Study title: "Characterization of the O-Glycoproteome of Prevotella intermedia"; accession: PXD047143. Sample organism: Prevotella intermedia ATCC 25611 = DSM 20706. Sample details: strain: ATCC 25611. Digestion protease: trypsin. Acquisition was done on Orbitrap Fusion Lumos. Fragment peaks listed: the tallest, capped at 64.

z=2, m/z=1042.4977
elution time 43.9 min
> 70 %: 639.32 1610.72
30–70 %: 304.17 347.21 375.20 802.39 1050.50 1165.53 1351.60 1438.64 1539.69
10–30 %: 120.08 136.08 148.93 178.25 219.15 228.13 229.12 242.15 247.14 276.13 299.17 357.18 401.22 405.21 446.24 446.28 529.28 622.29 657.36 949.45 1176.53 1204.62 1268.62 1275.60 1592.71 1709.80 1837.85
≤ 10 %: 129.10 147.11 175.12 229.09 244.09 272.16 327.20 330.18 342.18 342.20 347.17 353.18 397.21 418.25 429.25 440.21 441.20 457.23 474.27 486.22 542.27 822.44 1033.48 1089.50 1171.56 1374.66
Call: VFGAVATSWDTFYPHSE[Methyl]R [90%]
Formula: C97H134N24O28
Error: +0.4 ppm
Explained intensity: 71%
Cleavages seen: 15 of 17
Peak labels: immonium F = 120.08, immonium Y = 136.08, y1 = 175.12, a2 = 219.15, internal GAV = 228.13, internal AVA = 242.15, b2 = 247.14, internal VAT = 272.16, internal FGA = 276.13, internal GAVA = 299.17, b3 = 304.17, a4 = 347.21, b4 = 375.20, y3 = 405.21, a5 = 446.28, b5 = 474.27, y4 = 542.27, y5-NH3 = 622.29, y5 = 639.32, y6 = 802.39, y7 = 949.45, y8 = 1050.50, y9 = 1165.53, y10 = 1351.60, y11 = 1438.64, y12 = 1539.69, y13-H2O = 1592.71, y13 = 1610.72, y14 = 1709.80, y16 = 1837.85